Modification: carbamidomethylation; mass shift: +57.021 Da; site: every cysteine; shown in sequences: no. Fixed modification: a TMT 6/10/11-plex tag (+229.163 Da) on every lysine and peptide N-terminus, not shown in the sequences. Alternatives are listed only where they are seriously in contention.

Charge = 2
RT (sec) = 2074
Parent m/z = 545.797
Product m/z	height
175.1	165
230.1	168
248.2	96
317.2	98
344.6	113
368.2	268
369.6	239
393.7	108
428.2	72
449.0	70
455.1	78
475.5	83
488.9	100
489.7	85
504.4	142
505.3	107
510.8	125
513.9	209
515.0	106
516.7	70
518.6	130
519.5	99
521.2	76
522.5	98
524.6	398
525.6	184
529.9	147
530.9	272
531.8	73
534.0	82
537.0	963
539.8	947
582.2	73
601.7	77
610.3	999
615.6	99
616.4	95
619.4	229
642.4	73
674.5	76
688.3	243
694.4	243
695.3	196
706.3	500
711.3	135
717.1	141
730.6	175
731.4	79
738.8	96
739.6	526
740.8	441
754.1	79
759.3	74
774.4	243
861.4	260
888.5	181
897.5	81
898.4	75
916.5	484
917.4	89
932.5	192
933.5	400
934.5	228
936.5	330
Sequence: SGMNSPLR
How sure: 98%
Elemental formula: C42[13C]4H80N13[15N]O14S
Calculated monoisotopic mass: 1089.5804 Da
Explained intensity: 25%
Cleavages seen: 4 of 7
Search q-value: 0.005
Observed mass: 1089.579 Da
Annotation: 175.1 y1 | 317.2 b1 | 368.2 y3-NH3 | 537.0 prec-H2O^2+ | 619.4 b4 | 688.3 b5-H2O | 706.3 b5 | 774.4 y7 | 916.5 b7 | 917.4 b7 M+1

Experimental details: Sample origin: Homo sapiens. Sample conditions: fraction: 18. Enzyme used for proteolysis: trypsin. Fragment spectra were generated by CID and measured on Orbitrap Fusion Lumos. Fragment m/z values are accurate only to about 0.5.